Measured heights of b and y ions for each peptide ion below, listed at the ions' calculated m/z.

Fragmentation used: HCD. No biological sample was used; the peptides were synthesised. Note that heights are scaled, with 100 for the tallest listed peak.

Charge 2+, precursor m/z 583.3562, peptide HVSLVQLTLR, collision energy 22
175.119,3 <y_1> | 237.135,84 <b_2> | 288.203,1 <y_2> | 324.167,5 <b_3>
389.251,2 <y_3> | 437.251,5 <b_4> | 502.335,2 <y_4> | 514.827,2 <y_9^2>
536.319,6 <b_5> | 630.393,7 <y_5> | 664.378,2 <b_6> | 729.462,9 <y_6>
777.462,2 <b_7> | 842.546,6 <y_7> | 929.578,100 <y_8> | 991.594,1 <b_9>
1028.646,14 <y_9>

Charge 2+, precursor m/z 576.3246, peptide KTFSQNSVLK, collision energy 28
147.113,38 <y_1> | 230.150,18 <b_2> | 260.197,36 <y_2> | 359.265,4 <y_3>
377.218,5 <b_3> | 397.196,9 <b_7^2> | 446.297,6 <y_4> | 461.753,3 <y_8^2>
464.250,1 <b_4> | 503.272,4 <b_9^2> | 512.277,3 <y_9^2> | 560.340,10 <y_5>
592.309,4 <b_5> | 688.399,10 <y_6> | 706.352,4 <b_6> | 775.431,38 <y_7>
793.384,10 <b_7> | 892.452,33 <b_8> | 922.499,86 <y_8> | 1005.536,38 <b_9>
1023.547,100 <y_9>

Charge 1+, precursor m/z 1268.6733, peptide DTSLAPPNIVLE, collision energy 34
304.114,1 <b_3> | 417.198,2 <b_4> | 488.235,2 <b_5> | 684.393,4 <y_6>
781.445,100 <y_7> | 852.483,2 <y_8> | 909.468,3 <b_9> | 1008.536,1 <b_10>

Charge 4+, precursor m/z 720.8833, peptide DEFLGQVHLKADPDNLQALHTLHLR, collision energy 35
175.119,19 <y_1> | 245.077,100 <b_2> | 288.203,6 <y_2> | 388.730,13 <y_6^2>
392.145,29 <b_3> | 425.262,10 <y_3> | 445.272,4 <y_7^2> | 480.791,5 <y_8^2>
505.229,3 <b_4> | 509.951,3 <y_13^3> | 538.346,10 <y_4> | 544.820,4 <y_9^2>
601.362,4 <y_10^2> | 639.394,22 <y_5> | 658.383,9 <y_11^2> | 677.344,1 <b_12^2>
698.052,12 <y_18^3> | 715.897,2 <y_12^2> | 731.075,4 <y_19^3> | 764.423,35 <y_13^2>
776.453,29 <y_6> | 792.768,31 <y_21^3> | 821.937,4 <y_14^2> | 830.463,16 <y_22^3>
857.455,9 <y_15^2> | 879.486,12 <y_23^3> | 889.537,13 <y_7> | 921.503,12 <y_16^2>
922.500,6 <y_24^3> | 960.574,17 <y_8> | 978.045,6 <y_17^2> | 1046.574,5 <y_18^2>
1088.632,10 <y_9> | 1201.716,1 <y_10> | 1315.759,1 <y_11>

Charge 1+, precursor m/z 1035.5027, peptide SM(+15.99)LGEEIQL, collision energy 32
235.075,100 <b_2> | 260.160,24 <y_2> | 348.159,58 <b_3> | 373.245,9 <y_3>
405.180,27 <b_4> | 534.223,46 <b_5> | 663.265,79 <b_6> | 688.351,2 <y_6>
776.349,29 <b_7> | 801.435,6 <y_7> | 904.408,7 <b_8>

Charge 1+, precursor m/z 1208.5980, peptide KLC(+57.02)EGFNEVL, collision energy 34
242.186,10 <b_2> | 402.217,30 <b_3> | 531.260,48 <b_4> | 588.281,26 <b_5>
735.349,86 <b_6> | 807.388,4 <y_7> | 849.392,57 <b_7> | 967.419,6 <y_8>
978.435,100 <b_8> | 1077.503,70 <b_9>

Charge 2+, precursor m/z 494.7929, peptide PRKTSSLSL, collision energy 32
132.102,68 <y_1> | 219.134,100 <y_2> | 254.161,10 <b_2> | 329.188,6 <b_6^2>
368.216,4 <y_7^2> | 382.256,8 <b_3> | 385.730,12 <b_7^2> | 429.246,27 <b_8^2>
483.304,6 <b_4> | 570.336,12 <b_5> | 657.368,34 <b_6> | 770.452,81 <b_7>
857.484,33 <b_8>

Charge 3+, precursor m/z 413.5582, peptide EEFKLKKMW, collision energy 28
205.097,45 <y_1> | 259.092,3 <b_2> | 336.138,7 <y_2> | 353.209,15 <y_5^2>
417.257,38 <y_6^2> | 452.269,5 <b_7^2> | 464.233,18 <y_3> | 490.791,81 <y_7^2>
517.789,100 <b_8^2> | 555.312,11 <y_8^2> | 592.328,18 <y_4> | 705.412,16 <y_5>
833.507,2 <y_6>

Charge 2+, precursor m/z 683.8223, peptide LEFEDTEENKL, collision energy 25
132.102,2 <y_1> | 243.134,85 <b_2> | 260.197,7 <y_2> | 374.240,9 <y_3>
390.202,12 <b_3> | 503.282,8 <y_4> | 519.245,7 <b_4> | 562.759,29 <y_9^2>
618.275,3 <b_10^2> | 627.280,4 <y_10^2> | 632.325,8 <y_5> | 634.272,6 <b_5>
733.373,13 <y_6> | 735.320,3 <b_6> | 848.400,35 <y_7> | 864.362,3 <b_7>
977.442,31 <y_8> | 993.405,8 <b_8> | 1124.511,100 <y_9> | 1235.543,4 <b_10>
1253.553,11 <y_10>

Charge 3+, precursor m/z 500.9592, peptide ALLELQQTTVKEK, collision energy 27
147.113,2 <y_1> | 185.128,19 <b_2> | 276.155,2 <y_2> | 298.213,3 <b_3>
404.250,4 <y_3> | 427.255,1 <b_4> | 481.269,4 <y_8^2> | 503.319,2 <y_4>
537.811,26 <y_9^2> | 602.333,31 <y_10^2> | 604.366,4 <y_5> | 658.875,100 <y_11^2>
705.414,7 <y_6> | 715.417,6 <y_12^2> | 833.473,9 <y_7> | 961.531,5 <y_8>
1074.615,4 <y_9>

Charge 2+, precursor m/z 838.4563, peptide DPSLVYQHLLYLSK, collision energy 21
147.113,3 <y_1> | 213.087,2 <b_2> | 234.145,14 <y_2> | 300.119,6 <b_3>
347.229,9 <y_3> | 413.203,10 <b_4> | 510.292,11 <y_4> | 512.271,20 <b_5>
582.824,2 <y_9^2> | 623.376,5 <y_5> | 632.358,3 <y_10^2> | 665.346,2 <b_11^2>
675.335,5 <b_6> | 688.900,4 <y_11^2> | 732.417,13 <y_12^2> | 736.460,3 <y_6>
765.404,2 <b_13^2> | 780.943,100 <y_13^2> | 803.393,4 <b_7> | 873.519,8 <y_7>
940.452,2 <b_8> | 1001.578,5 <y_8> | 1053.536,3 <b_9> | 1164.641,18 <y_9>
1166.620,9 <b_10> | 1263.710,9 <y_10> | 1329.684,4 <b_11> | 1376.794,1 <y_11>
1442.768,4 <b_12> | 1463.826,1 <y_12>